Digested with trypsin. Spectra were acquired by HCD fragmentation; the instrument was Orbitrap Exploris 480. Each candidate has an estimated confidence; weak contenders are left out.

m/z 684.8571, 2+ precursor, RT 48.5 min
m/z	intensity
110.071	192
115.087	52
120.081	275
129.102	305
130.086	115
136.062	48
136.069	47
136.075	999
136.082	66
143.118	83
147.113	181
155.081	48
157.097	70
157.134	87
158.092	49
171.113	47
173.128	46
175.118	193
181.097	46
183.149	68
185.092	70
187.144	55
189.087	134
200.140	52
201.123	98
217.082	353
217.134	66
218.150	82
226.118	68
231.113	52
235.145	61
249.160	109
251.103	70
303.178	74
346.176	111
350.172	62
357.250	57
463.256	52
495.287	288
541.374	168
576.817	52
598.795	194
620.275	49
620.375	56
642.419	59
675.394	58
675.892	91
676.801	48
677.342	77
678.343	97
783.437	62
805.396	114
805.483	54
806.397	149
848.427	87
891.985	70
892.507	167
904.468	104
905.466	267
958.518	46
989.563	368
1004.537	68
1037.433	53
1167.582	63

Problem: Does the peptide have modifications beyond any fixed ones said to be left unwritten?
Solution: No, none to report.

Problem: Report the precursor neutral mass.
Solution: 1367.700 Da, where the mass equals 2 times (m/z − 1.00728).

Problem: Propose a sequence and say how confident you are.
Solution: SEYPSYTPLLAK
Chance of being right: 99%
Lower-ranked matches: none

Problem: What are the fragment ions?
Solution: 129.10: y(1)-H2O; 130.09: y(1)-NH3; 136.08: imm. Y; 147.11: y(1); 157.10: PS-CO internal; 185.09: PS internal; 189.09: a(2); 200.14: y(2)-H2O; 201.12: y(2)-NH3; 217.08: b(2); 218.15: y(2); 251.10: SY internal; 495.29: y(9) 2+; 541.37: y(5); 576.82: y(10) 2+; 642.42: y(6); 805.48: y(7); 892.51: y(8); 989.56: y(9)
Likely co-fragmented peptide: ISYVVQGMGISGR/2 at m/z 683.86, with 175.12: y(1); 463.26: b(4); 677.34: y(7); 805.40: y(8); 904.47: y(9)